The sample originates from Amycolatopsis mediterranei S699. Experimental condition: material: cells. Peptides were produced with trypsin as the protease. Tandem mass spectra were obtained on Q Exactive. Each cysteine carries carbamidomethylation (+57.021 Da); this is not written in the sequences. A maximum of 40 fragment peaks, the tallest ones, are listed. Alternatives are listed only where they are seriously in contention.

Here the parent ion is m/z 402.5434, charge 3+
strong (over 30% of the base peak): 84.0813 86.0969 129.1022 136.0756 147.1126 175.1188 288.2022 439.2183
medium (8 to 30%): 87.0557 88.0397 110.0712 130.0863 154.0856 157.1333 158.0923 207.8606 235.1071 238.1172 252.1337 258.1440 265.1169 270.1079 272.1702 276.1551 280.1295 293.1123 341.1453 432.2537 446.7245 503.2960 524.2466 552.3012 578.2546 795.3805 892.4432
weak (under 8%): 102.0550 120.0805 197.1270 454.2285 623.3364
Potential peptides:
  NAKPGDALYEK - almost certain
Elemental formula: C53H84N14O18 | Theoretical neutral mass: 1204.6088 Da | Bond coverage: 7 of 10 | Order taken from the database: N1-K3, G5-D6
Peaks accounted for:
- imm(K-NH3), 84.0813
- imm(L/I), 86.0969
- a1, 87.0557
- imm(D), 88.0397
- imm(E), 102.0550
- y1-H2O, 129.1022
- y1-NH3, 130.0863
- imm(Y), 136.0756
- y1, 147.1126
- a2, 158.0923
- y2-H2O, 258.1440
- int. YE-CO, 265.1169
- int. PGD, 270.1079
- y2, 276.1551
- int. YE, 293.1123
- int. PGDA, 341.1453
- y3, 439.2183
- y8^2+, 446.7245
- int. PGDAL, 454.2285
- y4, 552.3012
- y5, 623.3364
- y7, 795.3805
- y8, 892.4432